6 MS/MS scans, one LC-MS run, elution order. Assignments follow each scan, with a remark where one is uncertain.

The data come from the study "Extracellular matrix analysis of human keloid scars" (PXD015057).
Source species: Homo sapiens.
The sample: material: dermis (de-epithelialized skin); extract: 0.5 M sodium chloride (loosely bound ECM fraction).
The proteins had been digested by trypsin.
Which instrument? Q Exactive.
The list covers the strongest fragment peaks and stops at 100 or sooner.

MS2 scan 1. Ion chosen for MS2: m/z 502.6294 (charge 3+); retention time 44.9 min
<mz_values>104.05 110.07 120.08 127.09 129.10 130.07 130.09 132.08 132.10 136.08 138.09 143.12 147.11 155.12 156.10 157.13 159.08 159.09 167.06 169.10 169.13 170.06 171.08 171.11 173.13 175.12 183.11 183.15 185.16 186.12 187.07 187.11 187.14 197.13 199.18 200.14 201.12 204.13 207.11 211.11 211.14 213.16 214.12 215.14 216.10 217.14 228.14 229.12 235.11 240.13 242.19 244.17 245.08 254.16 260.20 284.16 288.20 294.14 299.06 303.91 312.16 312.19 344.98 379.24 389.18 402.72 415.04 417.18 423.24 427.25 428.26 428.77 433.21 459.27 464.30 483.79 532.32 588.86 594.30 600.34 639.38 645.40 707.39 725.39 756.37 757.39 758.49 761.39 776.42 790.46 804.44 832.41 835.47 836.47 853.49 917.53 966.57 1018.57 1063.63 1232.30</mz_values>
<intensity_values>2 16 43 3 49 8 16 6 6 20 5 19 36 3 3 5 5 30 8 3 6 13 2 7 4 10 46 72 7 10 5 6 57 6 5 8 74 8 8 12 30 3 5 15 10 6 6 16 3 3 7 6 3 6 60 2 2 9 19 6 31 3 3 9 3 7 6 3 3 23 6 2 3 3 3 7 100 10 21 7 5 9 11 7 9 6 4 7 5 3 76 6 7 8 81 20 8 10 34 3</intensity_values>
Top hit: EVTLPLPRPQDLK [firm]
Calculated mass: 1504.8613 Da | Matched intensity: 44% | Protein: Collagen alpha-1(XII) chain (COL12A1, Q99715) | Organism: Homo sapiens
Peak identities: y1+ +K at 147.11; y2+ +L at 260.20; y5+ +PQD at 600.34; y7+ +PR at 853.49; y7++ at 427.25; y8+ +L at 966.57; y8++ at 483.79; y9+ +P at 1063.63; y9++ at 532.32; y10++ +L at 588.86; y11++ +T at 639.38; b2+ +EV at 229.12; y1-H2O+ at 129.10; y1-NH3+ at 130.09; y2-H2O+ at 242.19; y7-H2O+ at 835.47; y7-NH3+ at 836.47; b2-H2O+ at 211.11; b3-H2O+ at 312.16; a2+ at 201.12; internal TLP at 312.19; internal PLPR at 464.30; internal PRPQD at 594.30; internal PRPQDL at 707.39

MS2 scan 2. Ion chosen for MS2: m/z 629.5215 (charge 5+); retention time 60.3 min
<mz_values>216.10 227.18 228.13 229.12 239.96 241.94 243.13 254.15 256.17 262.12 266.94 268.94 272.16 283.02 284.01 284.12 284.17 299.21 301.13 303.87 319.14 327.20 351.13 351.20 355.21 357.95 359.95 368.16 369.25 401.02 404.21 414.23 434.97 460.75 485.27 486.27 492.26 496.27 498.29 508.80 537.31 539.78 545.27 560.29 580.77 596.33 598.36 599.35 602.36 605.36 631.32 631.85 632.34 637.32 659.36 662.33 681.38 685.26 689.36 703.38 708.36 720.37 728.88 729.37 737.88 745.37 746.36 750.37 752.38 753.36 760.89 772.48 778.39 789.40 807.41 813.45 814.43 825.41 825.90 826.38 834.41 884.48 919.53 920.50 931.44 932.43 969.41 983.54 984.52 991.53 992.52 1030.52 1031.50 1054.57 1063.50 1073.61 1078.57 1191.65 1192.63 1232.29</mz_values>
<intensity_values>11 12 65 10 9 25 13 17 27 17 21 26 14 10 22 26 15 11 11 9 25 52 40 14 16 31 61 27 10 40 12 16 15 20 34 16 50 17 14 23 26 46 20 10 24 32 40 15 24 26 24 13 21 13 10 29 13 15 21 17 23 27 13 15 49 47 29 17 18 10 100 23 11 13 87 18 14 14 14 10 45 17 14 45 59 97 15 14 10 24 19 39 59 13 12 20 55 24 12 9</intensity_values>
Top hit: not identified

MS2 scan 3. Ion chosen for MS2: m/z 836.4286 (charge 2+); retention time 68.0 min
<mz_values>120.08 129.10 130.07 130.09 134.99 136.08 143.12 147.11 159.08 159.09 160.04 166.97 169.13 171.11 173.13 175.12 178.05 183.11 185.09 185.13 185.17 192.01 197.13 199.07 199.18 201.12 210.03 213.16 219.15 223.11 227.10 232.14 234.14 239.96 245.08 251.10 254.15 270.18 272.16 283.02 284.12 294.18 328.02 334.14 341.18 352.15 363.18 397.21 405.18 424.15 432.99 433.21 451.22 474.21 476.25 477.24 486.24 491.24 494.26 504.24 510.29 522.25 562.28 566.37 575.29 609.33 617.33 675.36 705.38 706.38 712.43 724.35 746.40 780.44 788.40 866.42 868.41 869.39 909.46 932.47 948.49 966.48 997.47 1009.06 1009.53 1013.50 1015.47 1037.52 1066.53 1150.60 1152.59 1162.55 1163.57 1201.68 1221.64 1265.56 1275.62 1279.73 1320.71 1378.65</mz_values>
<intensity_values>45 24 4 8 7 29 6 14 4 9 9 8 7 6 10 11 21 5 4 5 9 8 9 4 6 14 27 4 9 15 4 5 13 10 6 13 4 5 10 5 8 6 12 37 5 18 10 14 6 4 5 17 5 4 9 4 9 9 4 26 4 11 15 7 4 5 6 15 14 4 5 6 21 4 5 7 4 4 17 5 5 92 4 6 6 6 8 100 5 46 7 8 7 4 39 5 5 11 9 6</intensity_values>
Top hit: SYTVAIAGYALAQMGR [firm]
Calculated mass: 1670.8450 Da | Matched intensity: 54% | Protein: Complement C3 (C3, P01024) | Organism: Homo sapiens
Peak identities: y1+ +R at 175.12; y2+ +G at 232.14; y3+ +M at 363.18; y4+ +Q at 491.24; y5+ +A at 562.28; y6+ +L at 675.36; y7+ +A at 746.40; y8+ +Y at 909.46; y9+ +G at 966.48; y10+ +A at 1037.52; y11+ +I at 1150.60; y12+ +A at 1221.64; y13+ +V at 1320.71; b2+ +SY at 251.10; b3+ +T at 352.15; b4+ +V at 451.22; b5+ +A at 522.25; b7+ +IA at 706.38; y4-NH3+ at 474.21; b3-H2O+ at 334.14; b4-H2O+ at 433.21; b5-H2O+ at 504.24; b6-H2O+ at 617.33; a2+ at 223.11; a5+ at 494.26; internal VA-CO at 143.12; internal VA at 171.11; internal TV-CO at 173.13; internal TV-H2O at 183.11; internal AI at 185.13; internal TV at 201.12; internal TVA-H2O at 254.15; internal TVA at 272.16; imm. Y at 136.08

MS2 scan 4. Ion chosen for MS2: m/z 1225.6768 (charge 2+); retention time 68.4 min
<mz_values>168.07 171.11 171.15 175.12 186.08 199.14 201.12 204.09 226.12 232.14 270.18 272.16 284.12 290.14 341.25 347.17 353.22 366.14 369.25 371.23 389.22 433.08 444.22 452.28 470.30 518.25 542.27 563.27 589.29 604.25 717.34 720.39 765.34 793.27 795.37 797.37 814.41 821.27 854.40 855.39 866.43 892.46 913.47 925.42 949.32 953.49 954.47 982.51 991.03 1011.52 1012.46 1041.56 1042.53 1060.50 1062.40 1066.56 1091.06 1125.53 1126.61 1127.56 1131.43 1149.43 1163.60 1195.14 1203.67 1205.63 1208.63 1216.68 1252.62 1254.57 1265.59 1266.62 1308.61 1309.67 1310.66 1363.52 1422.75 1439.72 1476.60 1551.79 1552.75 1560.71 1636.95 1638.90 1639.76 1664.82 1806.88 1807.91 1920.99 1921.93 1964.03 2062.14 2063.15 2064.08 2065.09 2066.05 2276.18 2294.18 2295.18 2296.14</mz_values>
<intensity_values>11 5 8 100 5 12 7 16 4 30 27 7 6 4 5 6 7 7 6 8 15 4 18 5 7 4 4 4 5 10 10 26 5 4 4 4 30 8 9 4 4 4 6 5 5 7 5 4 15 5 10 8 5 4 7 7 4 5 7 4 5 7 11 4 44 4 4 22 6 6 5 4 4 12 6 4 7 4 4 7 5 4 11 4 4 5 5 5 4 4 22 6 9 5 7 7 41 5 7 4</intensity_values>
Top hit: VVAVTPTTLELGWLRPQAEVDR [firm]
Calculated mass: 2449.3329 Da | Matched intensity: 50% | Protein: Tenascin-X (TNXB, P22105) | Organism: Homo sapiens
Peak identities: y1+ +R at 175.12; y2+ +D at 290.14; y3+ +V at 389.22; y4+ +E at 518.25; y5+ +A at 589.29; y6+ +Q at 717.34; y7+ +P at 814.41; y12++ at 720.39; y17++ at 991.03; y18++ +T at 1041.56; y20++ +AV at 1126.61; b2+ +VV at 199.14; b3+ +A at 270.18; b4+ +V at 369.25; b5+ +T at 470.30; b15+ at 1636.95; b19+ at 2062.14; y7-NH3+ at 797.37; y8-NH3+ at 953.49; y9-NH3+ at 1066.56; y11-NH3+ at 1309.67; y12-NH3+ at 1422.75; y13-NH3+ at 1551.79; y17-NH3+ at 1964.03; y17-NH3++ at 982.51; y18-H2O+ at 2064.08; y18-NH3+ at 2065.09; b5-H2O+ at 452.28; a2+ at 171.15; a4+ at 341.25; parent-H2O++ at 1216.68; internal VA at 171.11; internal VT at 201.12; internal PQ at 226.12; internal AVT at 272.16; internal VAVT at 371.23; b19+ 13C at 2063.15

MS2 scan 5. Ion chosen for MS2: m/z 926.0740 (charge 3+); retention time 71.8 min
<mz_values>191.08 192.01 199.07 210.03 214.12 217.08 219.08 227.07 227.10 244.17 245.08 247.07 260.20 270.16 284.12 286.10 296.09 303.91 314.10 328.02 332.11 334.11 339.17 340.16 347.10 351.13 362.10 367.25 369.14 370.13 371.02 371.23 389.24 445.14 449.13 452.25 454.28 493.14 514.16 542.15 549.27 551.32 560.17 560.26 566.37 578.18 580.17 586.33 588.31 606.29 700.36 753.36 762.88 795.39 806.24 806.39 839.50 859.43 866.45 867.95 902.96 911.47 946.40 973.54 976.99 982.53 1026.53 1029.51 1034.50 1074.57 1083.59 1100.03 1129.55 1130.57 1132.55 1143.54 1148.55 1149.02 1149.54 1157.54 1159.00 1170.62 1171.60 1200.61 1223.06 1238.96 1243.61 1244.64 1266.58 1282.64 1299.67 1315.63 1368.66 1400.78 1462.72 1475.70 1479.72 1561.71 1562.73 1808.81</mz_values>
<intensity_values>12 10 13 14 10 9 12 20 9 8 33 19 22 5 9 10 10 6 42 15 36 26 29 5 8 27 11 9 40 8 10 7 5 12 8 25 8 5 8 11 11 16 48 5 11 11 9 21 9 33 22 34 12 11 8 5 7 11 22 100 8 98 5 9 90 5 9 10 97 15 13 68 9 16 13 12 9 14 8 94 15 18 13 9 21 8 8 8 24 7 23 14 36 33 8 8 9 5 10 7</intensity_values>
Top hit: EDSMDMDMSPLRPQNYLFGC(cam)ELK [firm]
Calculated mass: 2775.2012 Da | Matched intensity: 62% | Protein: Nucleophosmin (NPM1, P06748) | Organism: Homo sapiens
Peak identities: y2+ +LK at 260.20; y3+ +E at 389.24; y4+ +C(cam) at 549.27; y5+ +G at 606.29; y6+ +F at 753.36; y7+ +L at 866.45; y8+ +Y at 1029.51; y9+ +N at 1143.54; y11+ +PQ at 1368.66; y12++ +R at 762.88; y14++ +PL at 867.95; y15++ +S at 911.47; y16++ +M at 976.99; y17++ +D at 1034.50; y18++ +M at 1100.03; y19++ +D at 1157.54; y20++ +M at 1223.06; y21++ +S at 1266.58; b2+ +ED at 245.08; b3+ +S at 332.11; b5+ +MD at 578.18; y3-H2O+ at 371.23; y15-NH3++ at 902.96; y19-NH3++ at 1149.02; b2-H2O+ at 227.07; b3-H2O+ at 314.10; b4-H2O+ at 445.14; b5-H2O+ at 560.17; b7-H2O+ at 806.24; a2+ at 217.08; internal SM-CO at 191.08; internal SM at 219.08; internal MD at 247.07; internal DSM at 334.11; internal PQN at 340.16; internal GC(cam)E at 347.10; internal DMD at 362.10; internal PLR at 367.25; internal DSMD at 449.13; internal SPLR at 454.28; internal MDMD at 493.14

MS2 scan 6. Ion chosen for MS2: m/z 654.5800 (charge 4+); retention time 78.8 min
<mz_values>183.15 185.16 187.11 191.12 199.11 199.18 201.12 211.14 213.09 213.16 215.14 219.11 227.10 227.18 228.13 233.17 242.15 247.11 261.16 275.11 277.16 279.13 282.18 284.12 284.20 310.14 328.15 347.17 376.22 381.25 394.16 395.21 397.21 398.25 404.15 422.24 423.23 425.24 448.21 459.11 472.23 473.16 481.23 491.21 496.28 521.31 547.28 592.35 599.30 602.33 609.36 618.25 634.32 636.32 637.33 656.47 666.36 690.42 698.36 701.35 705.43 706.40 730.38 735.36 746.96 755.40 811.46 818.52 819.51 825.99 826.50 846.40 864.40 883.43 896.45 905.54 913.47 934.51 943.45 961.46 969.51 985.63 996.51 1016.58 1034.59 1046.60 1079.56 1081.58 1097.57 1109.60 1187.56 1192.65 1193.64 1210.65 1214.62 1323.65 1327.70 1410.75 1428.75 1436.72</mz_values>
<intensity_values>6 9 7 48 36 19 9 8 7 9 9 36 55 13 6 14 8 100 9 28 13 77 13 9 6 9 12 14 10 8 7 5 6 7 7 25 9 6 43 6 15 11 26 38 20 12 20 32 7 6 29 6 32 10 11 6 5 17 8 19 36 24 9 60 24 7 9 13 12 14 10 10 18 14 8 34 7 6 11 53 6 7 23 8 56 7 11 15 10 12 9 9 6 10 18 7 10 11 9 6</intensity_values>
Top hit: AFLGALLDHFEITPEPETSVTGDR [good]
Calculated mass: 2614.2915 Da | Matched intensity: 29% | Protein: Collagen alpha-6(VI) chain (COL6A6, A6NMZ7) | Organism: Homo sapiens
Peak identities: y3+ +GDR at 347.17; y4+ +T at 448.21; y5+ +V at 547.28; y6+ +S at 634.32; y7+ +T at 735.36; y8+ +E at 864.40; y9+ +P at 961.46; y9++ at 481.23; y11+ +PE at 1187.56; y13++ +IT at 701.35; b2+ +AF at 219.11; b11+ at 1214.62; b12+ +I at 1327.70; b13+ +T at 1428.75; y8-H2O+ at 846.40; y9-H2O+ at 943.45; y9-H2O++ at 472.23; b13-H2O+ at 1410.75; a2+ at 191.12; internal LGA at 242.15; internal TPE-H2O at 310.14; internal TPE at 328.15